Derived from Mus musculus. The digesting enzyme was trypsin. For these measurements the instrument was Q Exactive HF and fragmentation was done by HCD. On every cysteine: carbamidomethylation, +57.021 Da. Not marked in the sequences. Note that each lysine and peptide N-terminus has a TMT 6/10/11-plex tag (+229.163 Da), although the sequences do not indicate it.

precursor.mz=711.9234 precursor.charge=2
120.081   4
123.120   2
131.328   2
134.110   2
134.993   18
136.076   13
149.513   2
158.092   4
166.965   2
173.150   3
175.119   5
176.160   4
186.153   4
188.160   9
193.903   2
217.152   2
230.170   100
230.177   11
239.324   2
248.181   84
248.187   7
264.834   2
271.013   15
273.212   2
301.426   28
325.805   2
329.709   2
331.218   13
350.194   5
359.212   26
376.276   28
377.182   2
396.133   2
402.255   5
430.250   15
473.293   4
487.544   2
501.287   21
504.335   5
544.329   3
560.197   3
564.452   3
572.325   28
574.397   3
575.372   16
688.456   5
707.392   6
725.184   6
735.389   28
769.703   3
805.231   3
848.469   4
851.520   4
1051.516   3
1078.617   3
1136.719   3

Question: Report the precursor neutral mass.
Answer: It comes to 1421.832 Da, via (m/z − 1.00728) × 2.

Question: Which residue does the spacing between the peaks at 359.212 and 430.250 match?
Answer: Spacing 71.038 -> alanine (A), residue mass 71.037.

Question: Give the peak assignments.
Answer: 136.08 is immonium Y | 230.17 is tag ion | 331.22 is a1+ | 359.21 is b1+ | 376.28 is y1+ | 377.18 is int. AAAY | 402.26 is a2+ | 430.25 is b2+ | 473.29 is a3+ | 501.29 is b3+ | 504.34 is y2+ | 544.33 is a4+ | 572.33 is b4+ | 575.37 is y3+ | 688.46 is y4+ | 707.39 is a5+ | 735.39 is b5+ | 848.47 is b6+ | 851.52 is y5+

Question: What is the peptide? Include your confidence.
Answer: EAAAYIAQK (0.99)